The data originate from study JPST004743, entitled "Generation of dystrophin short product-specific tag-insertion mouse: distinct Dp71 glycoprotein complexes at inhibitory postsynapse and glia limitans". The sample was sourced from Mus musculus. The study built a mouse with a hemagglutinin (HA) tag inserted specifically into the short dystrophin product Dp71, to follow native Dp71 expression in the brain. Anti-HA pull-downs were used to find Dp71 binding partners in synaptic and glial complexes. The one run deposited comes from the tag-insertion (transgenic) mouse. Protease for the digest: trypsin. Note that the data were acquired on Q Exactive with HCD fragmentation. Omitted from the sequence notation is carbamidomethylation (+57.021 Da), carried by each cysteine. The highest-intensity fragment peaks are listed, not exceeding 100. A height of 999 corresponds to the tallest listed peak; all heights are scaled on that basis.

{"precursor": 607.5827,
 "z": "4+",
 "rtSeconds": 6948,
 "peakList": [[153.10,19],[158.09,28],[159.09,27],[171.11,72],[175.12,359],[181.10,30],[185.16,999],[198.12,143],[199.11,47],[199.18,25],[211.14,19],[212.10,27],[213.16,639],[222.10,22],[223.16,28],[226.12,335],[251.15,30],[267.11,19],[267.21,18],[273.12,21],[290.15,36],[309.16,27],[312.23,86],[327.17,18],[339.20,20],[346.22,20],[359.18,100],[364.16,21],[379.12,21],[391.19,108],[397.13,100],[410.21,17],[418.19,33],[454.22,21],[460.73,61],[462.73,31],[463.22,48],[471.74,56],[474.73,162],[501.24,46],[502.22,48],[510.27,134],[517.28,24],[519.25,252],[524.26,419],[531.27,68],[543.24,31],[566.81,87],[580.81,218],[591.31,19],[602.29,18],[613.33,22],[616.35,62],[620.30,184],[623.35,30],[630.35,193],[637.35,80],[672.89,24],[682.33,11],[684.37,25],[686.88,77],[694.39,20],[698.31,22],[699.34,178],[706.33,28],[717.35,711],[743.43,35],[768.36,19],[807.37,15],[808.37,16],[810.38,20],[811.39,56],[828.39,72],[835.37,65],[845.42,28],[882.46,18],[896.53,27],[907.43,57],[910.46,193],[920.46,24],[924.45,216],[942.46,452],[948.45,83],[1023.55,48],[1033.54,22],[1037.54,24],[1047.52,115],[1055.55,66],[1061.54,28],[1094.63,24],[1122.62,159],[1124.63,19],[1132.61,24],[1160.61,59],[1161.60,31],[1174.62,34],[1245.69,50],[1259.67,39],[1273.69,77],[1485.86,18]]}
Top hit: VLVLEDRAPEHIIPQPTQTDR
Probability: 99%
PTMs: none; From protein: Microtubule-associated protein 1A (Map1a, Q9QYR6); Location: 1479-1499; Taxon: Mus musculus; Precursor neutral mass: 2426.302 Da; Order taken from the database: V1-L2, L4-A8, P9-E10
Assigned peaks:
| m/z | ion |
|---|---|
| 158.09 | y1-NH3 |
| 171.11 | internal PT-CO |
| 175.12 | y1 |
| 181.10 | internal PT-H2O |
| 185.16 | a2 |
| 198.12 | internal PQ-CO |
| 199.11 | internal PT |
| 211.14 | internal IP |
| 213.16 | b2 |
| 223.16 | internal HI-CO |
| 226.12 | internal PQ |
| 251.15 | internal HI |
| 267.11 | internal EH |
| 273.12 | y2-NH3 |
| 290.15 | y2 |
| 309.16 | internal QPT-H2O |
| 312.23 | b3 |
| 327.17 | internal QPT |
| 339.20 | internal IPQ |
| 359.18 | y6²⁺ |
| 364.16 | internal PEH |
| 391.19 | y3 |
| 462.73 | y8-H2O²⁺ |
| 463.22 | y8-NH3²⁺ |
| 471.74 | y8²⁺ |
| 501.24 | y4-H2O |
| 502.22 | y4-NH3 |
| 519.25 | y4 |
| 543.24 | internal PTQTD |
| 602.29 | y5-H2O |
| 620.30 | y5 |
| 686.88 | b12²⁺ |
| 699.34 | y6-H2O |
| 717.35 | y6 |
| 743.43 | b13²⁺ |
| 828.39 | y7-NH3 |
| 845.42 | y7 |
| 896.53 | b8 |
| 924.45 | y8-H2O |
| 942.46 | y8 |
| 1037.54 | y9-H2O |
| 1055.55 | y9 |
| 1122.62 | b10 |
| 1259.67 | b11 |